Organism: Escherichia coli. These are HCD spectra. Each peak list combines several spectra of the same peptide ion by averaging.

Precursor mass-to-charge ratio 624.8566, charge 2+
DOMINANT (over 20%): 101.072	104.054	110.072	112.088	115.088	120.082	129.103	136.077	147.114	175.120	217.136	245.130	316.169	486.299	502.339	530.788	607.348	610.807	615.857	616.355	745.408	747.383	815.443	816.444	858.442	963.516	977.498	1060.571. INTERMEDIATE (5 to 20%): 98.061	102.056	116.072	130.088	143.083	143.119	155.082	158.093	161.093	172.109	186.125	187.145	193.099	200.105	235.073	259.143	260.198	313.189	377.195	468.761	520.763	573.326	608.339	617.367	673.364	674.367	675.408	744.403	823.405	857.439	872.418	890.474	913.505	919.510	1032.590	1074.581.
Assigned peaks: 175.120 (y1+ +R); 502.339 (y4+ +ILT); 617.367 (y5+ +D); 200.105 (b2+ +QA); 313.189 (b3+ +L); 747.383 (b6+ +YRD); 158.093 (y1-NH3+); 259.143 (y2-NH3+); 919.510 (y7-NH3+); 1032.590 (y8-NH3+); 101.072 (a1+); 172.109 (a2+); 615.857 (p-H2O++); 112.088 (imm(R-NH3)); 136.077 (imm(Y))
Leading candidate: QALYRDILTR - 99%
Mods: none
Matched intensity: 28%
Bonds covered: 5 of 9
Organism: Escherichia coli